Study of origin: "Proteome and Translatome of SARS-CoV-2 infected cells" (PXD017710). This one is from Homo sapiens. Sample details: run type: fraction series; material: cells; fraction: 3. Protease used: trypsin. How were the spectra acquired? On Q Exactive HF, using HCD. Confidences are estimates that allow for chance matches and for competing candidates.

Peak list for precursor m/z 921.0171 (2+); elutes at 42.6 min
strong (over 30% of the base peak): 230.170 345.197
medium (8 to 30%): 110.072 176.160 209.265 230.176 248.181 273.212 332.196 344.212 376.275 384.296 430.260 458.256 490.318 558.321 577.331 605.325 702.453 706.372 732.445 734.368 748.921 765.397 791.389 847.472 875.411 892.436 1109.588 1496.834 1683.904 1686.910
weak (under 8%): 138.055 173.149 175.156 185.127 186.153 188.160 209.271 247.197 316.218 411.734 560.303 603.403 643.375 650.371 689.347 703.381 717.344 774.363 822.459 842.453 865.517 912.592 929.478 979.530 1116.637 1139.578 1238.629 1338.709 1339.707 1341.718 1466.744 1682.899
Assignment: (tmt)-N(deam)K(tmt)YEDEINK(tmt)
Reliability: very strong
Mods: a TMT 6/10/11-plex tag on the N-terminus, deamidation on N1, a TMT 6/10/11-plex tag on K2 and a TMT 6/10/11-plex tag on K9
Bonds covered: 8 of 8
Residues the ladder does not order: none
Peak labels: 230.170: intact tag | 345.197: b1 | 376.275: y1 | 490.318: y2 | 603.403: y3 | 650.371: internal K(tmt)YE | 702.453: b2 | 732.445: y4 | 748.921: y8++ | 765.397: internal K(tmt)YED | 847.472: y5 | 865.517: b3 | 1109.588: b5 | 1139.578: y7 | 1238.629: b6 | 1496.834: y8